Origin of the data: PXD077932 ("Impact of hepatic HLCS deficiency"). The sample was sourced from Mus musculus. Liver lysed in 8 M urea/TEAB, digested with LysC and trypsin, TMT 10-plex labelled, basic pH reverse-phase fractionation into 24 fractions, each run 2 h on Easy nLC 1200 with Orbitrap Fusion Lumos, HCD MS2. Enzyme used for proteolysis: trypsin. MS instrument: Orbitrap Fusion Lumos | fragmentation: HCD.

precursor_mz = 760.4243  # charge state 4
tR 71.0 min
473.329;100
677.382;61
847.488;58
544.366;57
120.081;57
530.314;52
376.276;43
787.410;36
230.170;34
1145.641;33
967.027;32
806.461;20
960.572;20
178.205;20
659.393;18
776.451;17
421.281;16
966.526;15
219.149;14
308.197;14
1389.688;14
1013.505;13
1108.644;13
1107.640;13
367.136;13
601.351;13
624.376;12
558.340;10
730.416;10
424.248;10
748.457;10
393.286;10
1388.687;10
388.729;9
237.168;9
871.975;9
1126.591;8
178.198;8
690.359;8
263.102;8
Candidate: K[TMT6plex]GDFVALFPPLIHNDPEIFDAPK[TMT6plex] (fairly confident); else [TMT6plex]-KGDFVALFPPLIHNDPEIFDAPK[TMT6plex] (doubtful)
Modifications: a TMT 6/10/11-plex tag on K1 and a TMT 6/10/11-plex tag on K23
Chemical formula: C139[13C]8H222N30[15N]2O37
Calculated mass: 3037.6683 Da
Precursor error: -0.1 ppm
Intensity explained: 81%
Cleavages seen: 12 of 22
Protein's organism: Mus musculus
Observed mass: 3037.668 Da
Order taken from the database: K1-D3, P9-D15, P16-I18
Labelled peaks, taking the likeliest candidate: imm. F (120.08), cleaved tag (230.17), y2 2+ (237.17), int DF (263.10), int PPL (308.20), int HND (367.14), y1 (376.28), b5 2+ (388.73), int PPLI (421.28), b6 2+ (424.25), y2 (473.33), b3 (530.31), y3 (544.37), int PPLIH (558.34), y4 (659.39), b4 (677.38), int PLIHND (690.36), a5 (748.46), b5 (776.45), y5 (806.46), b6 (847.49), b7 (960.57), y15 2+ (966.53), y15 2+ M+1 (967.03), b8 (1107.64), b8 M+1 (1108.64), y8 (1145.64)